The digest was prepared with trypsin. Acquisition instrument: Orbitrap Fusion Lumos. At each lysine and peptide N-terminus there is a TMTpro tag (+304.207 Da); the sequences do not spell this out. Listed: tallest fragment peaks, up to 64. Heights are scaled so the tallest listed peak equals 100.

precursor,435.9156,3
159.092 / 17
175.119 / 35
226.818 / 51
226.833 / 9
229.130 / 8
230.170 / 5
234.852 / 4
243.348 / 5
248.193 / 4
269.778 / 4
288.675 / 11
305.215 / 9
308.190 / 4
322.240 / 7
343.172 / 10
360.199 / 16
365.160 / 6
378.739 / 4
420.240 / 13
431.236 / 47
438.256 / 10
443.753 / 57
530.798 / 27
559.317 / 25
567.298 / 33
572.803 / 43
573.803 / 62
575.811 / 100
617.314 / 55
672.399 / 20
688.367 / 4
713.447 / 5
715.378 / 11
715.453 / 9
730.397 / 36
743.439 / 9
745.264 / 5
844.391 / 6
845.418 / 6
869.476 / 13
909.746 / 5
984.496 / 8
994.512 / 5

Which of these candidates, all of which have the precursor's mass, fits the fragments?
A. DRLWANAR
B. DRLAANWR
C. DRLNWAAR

Candidate A. b and y ions that find a matching peak: 10 for A, 6 for B and 7 for C.

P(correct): 99%
Assignments: y1 at 175.119, y3 at 360.199, y4 at 431.236, y5 at 617.314, y6 at 730.397, y7²⁺ at 443.753, b1 at 420.240, b2²⁺ at 288.675, b4²⁺ at 438.256, b6²⁺ at 530.798, y2-NH3 at 229.130, y3-NH3 at 343.172, y7-NH3 at 869.476, b2-NH3 at 559.317, b3-NH3 at 672.399, Imm-W at 159.092, intact tag at 305.215